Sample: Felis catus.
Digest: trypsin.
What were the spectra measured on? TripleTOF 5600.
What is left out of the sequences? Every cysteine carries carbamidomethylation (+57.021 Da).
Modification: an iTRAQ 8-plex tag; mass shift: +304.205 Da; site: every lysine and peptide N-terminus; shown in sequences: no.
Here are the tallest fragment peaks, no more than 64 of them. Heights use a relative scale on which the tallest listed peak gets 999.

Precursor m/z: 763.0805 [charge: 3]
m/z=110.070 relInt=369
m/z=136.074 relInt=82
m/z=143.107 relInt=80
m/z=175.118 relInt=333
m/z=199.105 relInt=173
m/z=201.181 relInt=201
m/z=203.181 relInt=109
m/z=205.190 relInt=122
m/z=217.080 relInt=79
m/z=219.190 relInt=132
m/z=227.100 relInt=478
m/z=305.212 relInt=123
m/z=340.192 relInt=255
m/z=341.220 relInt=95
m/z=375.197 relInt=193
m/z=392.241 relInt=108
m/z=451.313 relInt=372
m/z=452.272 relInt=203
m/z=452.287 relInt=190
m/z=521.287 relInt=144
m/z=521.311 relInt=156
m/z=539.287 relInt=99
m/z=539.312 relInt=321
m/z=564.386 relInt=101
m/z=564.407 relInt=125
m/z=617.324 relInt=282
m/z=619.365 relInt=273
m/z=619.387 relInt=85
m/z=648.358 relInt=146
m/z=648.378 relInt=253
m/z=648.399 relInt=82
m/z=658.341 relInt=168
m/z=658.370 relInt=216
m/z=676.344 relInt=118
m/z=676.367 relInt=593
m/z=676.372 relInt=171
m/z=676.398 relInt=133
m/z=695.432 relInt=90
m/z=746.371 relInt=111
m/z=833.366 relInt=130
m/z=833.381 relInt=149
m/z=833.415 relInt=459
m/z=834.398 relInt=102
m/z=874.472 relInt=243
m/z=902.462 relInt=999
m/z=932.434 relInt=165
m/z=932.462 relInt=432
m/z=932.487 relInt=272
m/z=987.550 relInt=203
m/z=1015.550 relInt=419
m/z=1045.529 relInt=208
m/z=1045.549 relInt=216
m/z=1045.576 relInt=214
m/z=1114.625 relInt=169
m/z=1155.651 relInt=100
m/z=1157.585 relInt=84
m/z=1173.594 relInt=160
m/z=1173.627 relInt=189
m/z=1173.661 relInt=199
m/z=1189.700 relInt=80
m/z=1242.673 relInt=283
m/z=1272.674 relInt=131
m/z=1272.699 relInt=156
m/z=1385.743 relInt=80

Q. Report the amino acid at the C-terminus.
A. Arginine (R).

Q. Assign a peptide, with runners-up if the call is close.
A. FSHPEIVQLVSELEAER
How sure: secure
Alternative assignments: none found

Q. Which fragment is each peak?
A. 110.070 -> imm(H); 175.118 -> y1; 217.080 -> internal SE; 227.100 -> internal PE; 305.212 -> cleaved tag; 341.220 -> internal IVQ; 375.197 -> y3; 452.287 -> b1; 521.311 -> b2-H2O; 539.312 -> b2; 617.324 -> y5; 648.378 -> a3; 658.370 -> b3-H2O; 676.372 -> b3; 746.371 -> y6; 833.415 -> y7; 874.472 -> a5; 902.462 -> b5; 932.462 -> y8; 987.550 -> a6; 1015.550 -> b6; 1045.549 -> y9; 1114.625 -> b7; 1173.627 -> y10; 1242.673 -> b8; 1272.674 -> y11; 1385.743 -> y12

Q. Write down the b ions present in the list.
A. b1, b2, b3, b5, b6, b7 and b8.

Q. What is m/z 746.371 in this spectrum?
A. At m/z 746.371 the ion is y6, which denotes the last 6 residues (ELEAER), charge 1+.